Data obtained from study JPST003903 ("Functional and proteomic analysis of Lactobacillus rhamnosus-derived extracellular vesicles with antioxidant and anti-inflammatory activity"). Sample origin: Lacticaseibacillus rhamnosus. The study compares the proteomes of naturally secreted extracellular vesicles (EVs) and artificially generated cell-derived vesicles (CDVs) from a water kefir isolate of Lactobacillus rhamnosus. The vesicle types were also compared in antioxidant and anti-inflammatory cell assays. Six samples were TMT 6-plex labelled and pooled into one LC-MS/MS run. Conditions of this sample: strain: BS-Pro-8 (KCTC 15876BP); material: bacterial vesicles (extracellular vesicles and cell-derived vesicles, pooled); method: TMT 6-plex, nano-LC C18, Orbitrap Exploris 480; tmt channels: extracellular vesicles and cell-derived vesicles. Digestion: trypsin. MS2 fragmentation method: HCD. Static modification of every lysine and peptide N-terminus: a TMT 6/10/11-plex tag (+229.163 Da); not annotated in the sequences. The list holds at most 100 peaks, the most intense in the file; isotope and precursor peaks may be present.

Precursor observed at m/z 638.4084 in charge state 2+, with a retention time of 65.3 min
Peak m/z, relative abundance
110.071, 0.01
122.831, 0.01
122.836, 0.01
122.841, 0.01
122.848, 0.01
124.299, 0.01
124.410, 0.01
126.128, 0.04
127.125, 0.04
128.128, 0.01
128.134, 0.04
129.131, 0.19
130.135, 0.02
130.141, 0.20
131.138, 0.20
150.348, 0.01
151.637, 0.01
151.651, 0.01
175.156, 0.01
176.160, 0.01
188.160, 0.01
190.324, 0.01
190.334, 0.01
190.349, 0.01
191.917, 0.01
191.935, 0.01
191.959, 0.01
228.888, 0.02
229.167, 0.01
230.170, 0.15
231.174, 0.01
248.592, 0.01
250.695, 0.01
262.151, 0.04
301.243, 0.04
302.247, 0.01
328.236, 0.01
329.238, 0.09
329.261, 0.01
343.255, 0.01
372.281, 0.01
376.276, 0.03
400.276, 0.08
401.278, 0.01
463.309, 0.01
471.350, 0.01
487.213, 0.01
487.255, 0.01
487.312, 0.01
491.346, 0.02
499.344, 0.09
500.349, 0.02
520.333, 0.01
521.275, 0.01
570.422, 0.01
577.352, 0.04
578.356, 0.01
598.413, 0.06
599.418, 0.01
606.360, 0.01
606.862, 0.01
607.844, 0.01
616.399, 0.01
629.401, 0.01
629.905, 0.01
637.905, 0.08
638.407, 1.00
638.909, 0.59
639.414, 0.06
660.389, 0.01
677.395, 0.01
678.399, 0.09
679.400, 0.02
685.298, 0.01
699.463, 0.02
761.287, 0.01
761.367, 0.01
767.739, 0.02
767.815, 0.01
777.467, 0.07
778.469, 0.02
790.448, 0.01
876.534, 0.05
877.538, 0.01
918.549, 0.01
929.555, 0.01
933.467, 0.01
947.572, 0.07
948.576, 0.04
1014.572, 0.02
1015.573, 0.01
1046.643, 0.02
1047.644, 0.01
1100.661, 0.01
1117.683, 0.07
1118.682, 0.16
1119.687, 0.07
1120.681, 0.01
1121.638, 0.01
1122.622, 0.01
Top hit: VAVVTGGSK (almost certain, 99%)
Mods: only the fixed ones
Chemical formula: C51[13C]8H104N12[15N]2O16
Explained intensity: 80%
Backbone bonds with an ion: 8 of 8
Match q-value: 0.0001
Order taken from the database: none
Peak annotations:
reporter 126.128
reporter 127.125
reporter 128.128
reporter 128.134
reporter 129.131
reporter 130.135
reporter 130.141
reporter 131.138
intact tag 230.170
intact tag iso1 231.174
a1 301.243
a1 iso1 302.247
b1 329.238
a2 372.281
y1 376.276
b2 400.276
b2 iso1 401.278
y2 463.309
a3 471.350
b3 499.344
b3 iso1 500.349
y3 520.333
a4 570.422
y4 577.352
y4 iso1 578.356
b4 598.413
b4 iso1 599.418
precursor-H2O 2+ 629.401
precursor-H2O 2+ iso1 629.905
precursor 2+ 638.407
precursor 2+ iso1 638.909
precursor 2+ iso2 639.414
y5-H2O 660.389
y5 678.399
y5 iso1 679.400
b5 699.463
y6 777.467
y6 iso1 778.469
y7 876.534
y7 iso1 877.538
y8-H2O 929.555
y8 947.572
y8 iso1 948.576